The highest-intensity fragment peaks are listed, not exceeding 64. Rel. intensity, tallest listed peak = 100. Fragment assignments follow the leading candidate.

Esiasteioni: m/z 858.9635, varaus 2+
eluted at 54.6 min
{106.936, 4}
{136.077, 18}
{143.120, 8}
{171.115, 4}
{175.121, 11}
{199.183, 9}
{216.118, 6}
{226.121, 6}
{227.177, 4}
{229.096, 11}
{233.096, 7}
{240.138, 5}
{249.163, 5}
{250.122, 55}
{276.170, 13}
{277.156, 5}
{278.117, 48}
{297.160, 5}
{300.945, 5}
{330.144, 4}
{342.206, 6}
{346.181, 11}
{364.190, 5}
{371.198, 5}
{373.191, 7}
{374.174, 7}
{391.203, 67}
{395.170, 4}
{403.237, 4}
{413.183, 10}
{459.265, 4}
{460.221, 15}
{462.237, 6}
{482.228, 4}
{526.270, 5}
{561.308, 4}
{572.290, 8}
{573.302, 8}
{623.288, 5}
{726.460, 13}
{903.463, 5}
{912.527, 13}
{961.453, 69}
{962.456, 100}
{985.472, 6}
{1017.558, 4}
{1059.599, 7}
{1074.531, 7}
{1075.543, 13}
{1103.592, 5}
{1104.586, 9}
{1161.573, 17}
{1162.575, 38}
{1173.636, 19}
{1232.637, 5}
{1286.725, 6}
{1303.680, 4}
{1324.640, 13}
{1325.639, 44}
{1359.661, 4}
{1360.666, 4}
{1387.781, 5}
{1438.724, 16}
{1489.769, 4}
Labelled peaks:
175.121 y1
229.096 b2
330.144 b3
403.237 y3
413.183 b4-H2O
526.270 b5-H2O
726.460 y6
912.527 y8
1059.599 y9
1173.636 y10
1286.725 y11
1387.781 y12
Call: NNTTINFGEPIIIDR
How sure: 90%
Mass error: +16.4 ppm | Backbone bonds with an ion: 9 of 14 | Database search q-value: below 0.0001 | Neutral mass: 1715.912 Da | Order not shown by the fragments: G8-E9, P10-I12, I13-D14
Probable co-eluting peptide: NYLYSIPYEYYAR (2+, m/z 857.92): b2 278.117, b3 391.203, y4 572.290, y7 961.453, y9 1161.573, y10 1324.640

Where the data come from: Protease for the digest: trypsin. The fragmentation method was HCD, and the measurements were made on Q Exactive HF-X.